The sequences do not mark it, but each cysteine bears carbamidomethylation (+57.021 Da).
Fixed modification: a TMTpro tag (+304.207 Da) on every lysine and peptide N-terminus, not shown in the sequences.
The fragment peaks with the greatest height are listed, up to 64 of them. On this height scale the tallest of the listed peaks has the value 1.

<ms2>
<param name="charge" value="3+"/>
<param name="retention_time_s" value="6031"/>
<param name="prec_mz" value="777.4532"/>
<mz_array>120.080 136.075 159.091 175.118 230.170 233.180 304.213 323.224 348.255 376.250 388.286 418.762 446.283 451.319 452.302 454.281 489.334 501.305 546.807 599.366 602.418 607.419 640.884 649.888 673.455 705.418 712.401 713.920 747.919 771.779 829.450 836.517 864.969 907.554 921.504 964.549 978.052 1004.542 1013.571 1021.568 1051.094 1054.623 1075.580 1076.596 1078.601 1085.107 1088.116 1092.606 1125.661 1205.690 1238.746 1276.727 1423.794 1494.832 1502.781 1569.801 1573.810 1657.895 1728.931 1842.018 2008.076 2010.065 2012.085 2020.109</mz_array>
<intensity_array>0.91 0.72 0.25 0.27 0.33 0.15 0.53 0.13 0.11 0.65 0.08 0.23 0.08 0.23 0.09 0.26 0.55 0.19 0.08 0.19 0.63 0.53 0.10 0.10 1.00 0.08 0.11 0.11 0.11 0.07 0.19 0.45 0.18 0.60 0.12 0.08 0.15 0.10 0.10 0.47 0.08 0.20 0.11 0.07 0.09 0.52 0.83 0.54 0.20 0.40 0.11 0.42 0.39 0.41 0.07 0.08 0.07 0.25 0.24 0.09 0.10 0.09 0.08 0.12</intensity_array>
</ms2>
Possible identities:
1) ALLAYAFALAGNQDKR, very high
Formula: C94[13C]14H174N24[15N]4O28
Matched intensity: 71%
Source protein: Alpha-2-macroglobulin (A2M, P01023)
Position in protein: 1148-1163
Measured neutral mass: 2329.338 Da
Order not shown by the fragments: N12-D14
Explained peaks:
175.118	y1
607.419	y2
304.213	y2^2+
964.549	y5
1021.568	y6
1092.606	y7
546.807	y7^2+
1205.690	y8
1276.727	y9
1423.794	y10
712.401	y10^2+
1494.832	y11
747.919	y11^2+
1657.895	y12
829.450	y12^2+
1728.931	y13
864.969	y13^2+
1842.018	y14
921.504	y14^2+
978.052	y15^2+
376.250	b1
489.334	b2
602.418	b3
673.455	b4
836.517	b5
907.554	b6
1054.623	b7
1125.661	b8
1238.746	b9
705.418	y3-NH3
1004.542	y6-NH3
1075.580	y7-NH3
348.255	a1
771.779	parent-NH3^3+
120.080	imm(F)
136.075	imm(Y)

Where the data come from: Material from Homo sapiens was analysed. Proteolysis: trypsin. These are HCD spectra acquired on Orbitrap Exploris 480.